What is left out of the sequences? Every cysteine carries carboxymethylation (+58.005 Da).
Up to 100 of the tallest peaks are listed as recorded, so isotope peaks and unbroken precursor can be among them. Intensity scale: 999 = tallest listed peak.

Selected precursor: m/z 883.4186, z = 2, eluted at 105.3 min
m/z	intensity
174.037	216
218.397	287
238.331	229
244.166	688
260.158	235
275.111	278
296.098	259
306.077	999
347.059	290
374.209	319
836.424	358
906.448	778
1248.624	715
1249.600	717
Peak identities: y2 (244.166), b3 (306.077), y8 (906.448), y11 (1248.624)
Ranking:
* SGCIVDNLAEFTVDPK (0.90)
Modifications: only the fixed ones; Theoretical neutral mass: 1764.8240 Da; Share of listed intensity explained: 50%; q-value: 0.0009; Measured neutral mass: 1764.823 Da; Order taken from the database: S1-C3, I4-V5, D6-L8, A9-D14, P15-K16

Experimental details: Origin (species): Sus scrofa. Conditions of this sample: material: vocal fold; treatment: native (not decellularized). Protease used: trypsin. Data acquired on Orbitrap Fusion.